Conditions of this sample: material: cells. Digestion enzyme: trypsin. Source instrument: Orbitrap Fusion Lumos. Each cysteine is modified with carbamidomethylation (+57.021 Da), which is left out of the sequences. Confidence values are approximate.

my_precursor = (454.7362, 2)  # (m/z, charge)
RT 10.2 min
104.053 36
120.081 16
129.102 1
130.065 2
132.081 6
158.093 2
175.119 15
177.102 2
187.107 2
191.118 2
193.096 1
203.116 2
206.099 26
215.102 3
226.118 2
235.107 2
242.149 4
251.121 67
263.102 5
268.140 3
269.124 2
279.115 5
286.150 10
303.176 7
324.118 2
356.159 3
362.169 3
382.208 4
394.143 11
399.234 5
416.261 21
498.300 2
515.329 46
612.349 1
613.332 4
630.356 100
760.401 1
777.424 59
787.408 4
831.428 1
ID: MFDVLQR
ID confidence: 99%
Other contenders: none
Precursor mass error: -0.8 ppm | Cleavages seen: 6 of 6 | Measured neutral mass: 907.458 Da
Identified fragments: 104.053 Imm-M, 120.081 Imm-F, 158.093 y1-NH3, 175.119 y1, 187.107 DV-CO internal, 215.102 DV internal, 235.107 FD-CO internal, 242.149 LQ internal, 251.121 a2, 263.102 FD internal, 279.115 b2, 286.150 y2-NH3, 303.176 y2, 362.169 FDV internal, 394.143 b3, 399.234 y3-NH3, 416.261 y3, 498.300 y4-NH3, 515.329 y4, 612.349 y5-H2O, 613.332 y5-NH3, 630.356 y5, 760.401 y6-NH3, 777.424 y6